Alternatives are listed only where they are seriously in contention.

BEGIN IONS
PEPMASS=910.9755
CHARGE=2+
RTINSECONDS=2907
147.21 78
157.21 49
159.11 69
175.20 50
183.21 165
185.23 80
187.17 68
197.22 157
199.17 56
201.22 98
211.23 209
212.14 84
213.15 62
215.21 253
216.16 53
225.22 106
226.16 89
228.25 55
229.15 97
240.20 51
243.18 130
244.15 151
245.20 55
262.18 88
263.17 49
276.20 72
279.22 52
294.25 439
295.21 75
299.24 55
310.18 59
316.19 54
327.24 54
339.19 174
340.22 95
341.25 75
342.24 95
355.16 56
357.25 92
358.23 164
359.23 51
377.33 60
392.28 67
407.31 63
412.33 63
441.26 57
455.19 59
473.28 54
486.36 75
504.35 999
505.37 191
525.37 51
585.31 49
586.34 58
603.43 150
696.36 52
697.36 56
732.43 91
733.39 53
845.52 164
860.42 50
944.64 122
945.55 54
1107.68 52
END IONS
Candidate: ELNENNYVLEVPIFK, 0.99
Mods: none; Formula: C84H129N19O26; Calculated monoisotopic mass: 1819.9356 Da; Share of listed intensity explained: 52%; Bonds covered: 11 of 14; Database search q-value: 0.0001; Source protein: Vigilin (412111, A0A7M7GQV2); Taxon: Apis mellifera; Observed mass: 1819.936 Da; Order not fixed by the main ion series: E1-L2, E4-N6
Fragment annotation:
147.21 y1
215.21 a2
225.22 b2-H2O
243.18 b2
276.20 y2-H2O
294.25 y2
339.19 b3-H2O
357.25 b3
407.31 y3
504.35 y4
505.37 y4 iso1
586.34 y5-NH3
603.43 y5
696.36 b6-H2O
697.36 b6-NH3
732.43 y6
733.39 y6 iso1
845.52 y7
860.42 b7-NH3
944.64 y8
945.55 y8 iso1
1107.68 y9

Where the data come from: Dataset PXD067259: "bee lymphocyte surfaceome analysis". The sample is from Apis mellifera. Experimental condition: material: hemocytes; extract: cell-surface tryptic shaving peptides. The peptides come from proteins digested with trypsin. Instrument used: Orbitrap Exploris 240. Fragmentation used: HCD. Fragment tolerance: 0.5 m/z.